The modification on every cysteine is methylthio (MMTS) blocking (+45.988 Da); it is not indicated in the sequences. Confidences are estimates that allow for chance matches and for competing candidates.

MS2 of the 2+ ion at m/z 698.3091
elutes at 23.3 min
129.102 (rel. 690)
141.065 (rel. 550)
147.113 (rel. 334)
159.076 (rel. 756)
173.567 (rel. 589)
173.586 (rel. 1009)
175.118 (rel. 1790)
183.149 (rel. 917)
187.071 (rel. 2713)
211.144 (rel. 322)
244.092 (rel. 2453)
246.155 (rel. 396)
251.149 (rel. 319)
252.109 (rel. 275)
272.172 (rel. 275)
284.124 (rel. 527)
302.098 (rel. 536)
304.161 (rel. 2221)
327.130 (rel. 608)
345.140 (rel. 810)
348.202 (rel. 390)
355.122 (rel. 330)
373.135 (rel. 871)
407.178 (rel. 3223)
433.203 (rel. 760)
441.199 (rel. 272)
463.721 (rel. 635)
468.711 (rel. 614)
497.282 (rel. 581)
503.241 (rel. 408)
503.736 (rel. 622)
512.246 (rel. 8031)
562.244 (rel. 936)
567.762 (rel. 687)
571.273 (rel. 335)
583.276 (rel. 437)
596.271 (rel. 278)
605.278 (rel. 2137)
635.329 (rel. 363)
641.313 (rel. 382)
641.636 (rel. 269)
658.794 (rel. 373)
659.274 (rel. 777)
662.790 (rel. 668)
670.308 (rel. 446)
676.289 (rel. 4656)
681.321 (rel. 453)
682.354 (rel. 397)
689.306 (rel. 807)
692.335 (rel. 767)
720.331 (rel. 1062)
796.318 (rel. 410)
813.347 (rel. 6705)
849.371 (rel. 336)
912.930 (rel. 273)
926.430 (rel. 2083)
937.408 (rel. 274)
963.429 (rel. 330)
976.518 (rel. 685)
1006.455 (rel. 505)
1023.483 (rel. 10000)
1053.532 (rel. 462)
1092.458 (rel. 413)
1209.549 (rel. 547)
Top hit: ADGEPLHNEEER
Probability: 99%
Modifications: none
Molecular formula: C56H86N18O24
Calculated monoisotopic mass: 1394.6062 Da
Precursor error: -1.9 ppm
Share of listed intensity explained: 84%
Backbone bonds with an ion: 11 of 11
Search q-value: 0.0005
Cleavage: one end was not made by the enzyme
Residues the ladder does not order: none
What each peak is:
- 159.076: a2
- 175.118: y1
- 183.149: int(PL-CO)
- 187.071: b2
- 211.144: int(PL)
- 244.092: b3
- 251.149: int(LH)
- 252.109: int(HN)
- 284.124: int(GEP)
- 302.098: int(DGE)
- 304.161: y2
- 345.140: a4
- 348.202: int(PLH)
- 355.122: b4-H2O
- 373.135: b4
- 407.178: y6^2+
- 433.203: y3
- 463.721: y7^2+
- 503.241: y8-H2O^2+
- 503.736: y8-NH3^2+
- 512.246: y8^2+
- 562.244: y4
- 567.762: y9-H2O^2+
- 583.276: b6
- 596.271: y10-H2O^2+
- 605.278: y10^2+
- 662.790: y11^2+
- 676.289: y5
- 689.306: p-H2O^2+
- 692.335: a7
- 720.331: b7
- 796.318: y6-NH3
- 813.347: y6
- 926.430: y7
- 1006.455: y8-NH3
- 1023.483: y8
- 1092.458: b10
- 1209.549: y10

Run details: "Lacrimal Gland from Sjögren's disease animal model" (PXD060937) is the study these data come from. Organism of origin: Mus musculus. The sample: material: lacrimal gland; strain: BALB/c; health: healthy control; time: 38 weeks of age; extract: urea lysate, S-Trap tryptic digest. Peptides were generated by digestion with trypsin. Data were collected with HCD fragmentation on Orbitrap Fusion ETD.